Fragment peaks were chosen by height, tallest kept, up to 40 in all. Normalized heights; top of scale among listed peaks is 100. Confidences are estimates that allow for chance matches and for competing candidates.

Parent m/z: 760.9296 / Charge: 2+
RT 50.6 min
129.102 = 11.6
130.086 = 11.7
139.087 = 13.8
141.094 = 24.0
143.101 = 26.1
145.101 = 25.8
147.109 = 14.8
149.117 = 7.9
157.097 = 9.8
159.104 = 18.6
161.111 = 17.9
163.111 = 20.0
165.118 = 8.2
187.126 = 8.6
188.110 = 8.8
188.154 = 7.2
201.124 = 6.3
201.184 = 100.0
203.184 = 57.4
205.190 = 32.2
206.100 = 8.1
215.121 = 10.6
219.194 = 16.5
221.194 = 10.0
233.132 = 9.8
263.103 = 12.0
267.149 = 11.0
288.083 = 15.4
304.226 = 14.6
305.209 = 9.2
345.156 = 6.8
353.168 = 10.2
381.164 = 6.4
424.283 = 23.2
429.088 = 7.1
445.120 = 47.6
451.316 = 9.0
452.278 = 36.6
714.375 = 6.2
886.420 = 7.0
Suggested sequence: (itraq8)-FFDGDLAK(itraq8) (0.90)
Calculated monoisotopic mass: 1519.8496 Da | Mass error: -3.3 ppm | Share of listed intensity explained: 13% | Backbone bonds with an ion: 4 of 7 | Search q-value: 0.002 | Observed mass: 1519.845 Da
Interpreted peaks:
129.102 = 11.6 [none]
130.086 = 11.7 [none]
139.087 = 13.8 [none]
141.094 = 24.0 [none]
143.101 = 26.1 [none]
145.101 = 25.8 [none]
147.109 = 14.8 [none]
149.117 = 7.9 [none]
157.097 = 9.8 [none]
159.104 = 18.6 [none]
161.111 = 17.9 [none]
163.111 = 20.0 [none]
165.118 = 8.2 [none]
187.126 = 8.6 [none]
188.110 = 8.8 [none]
188.154 = 7.2 [none]
201.124 = 6.3 [none]
201.184 = 100.0 [none]
203.184 = 57.4 [none]
205.190 = 32.2 [none]
206.100 = 8.1 [none]
215.121 = 10.6 [none]
219.194 = 16.5 [none]
221.194 = 10.0 [none]
233.132 = 9.8 [none]
263.103 = 12.0 [none]
267.149 = 11.0 [none]
288.083 = 15.4 [none]
304.226 = 14.6 [none]
305.209 = 9.2 [cleaved tag]
345.156 = 6.8 [none]
353.168 = 10.2 [none]
381.164 = 6.4 [none]
424.283 = 23.2 [a1]
429.088 = 7.1 [none]
445.120 = 47.6 [none]
451.316 = 9.0 [y1]
452.278 = 36.6 [b1]
714.375 = 6.2 [b3]
886.420 = 7.0 [b5]

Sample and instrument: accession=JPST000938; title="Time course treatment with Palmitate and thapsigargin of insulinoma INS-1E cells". The sample was obtained from Rattus rattus. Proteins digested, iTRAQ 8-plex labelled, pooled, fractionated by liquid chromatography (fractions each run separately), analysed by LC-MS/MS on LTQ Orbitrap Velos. Sample details: material: INS-1E insulinoma cells; strain: INS-1E. Digestion: trypsin. Instrument: LTQ Orbitrap Velos (fragmentation by HCD).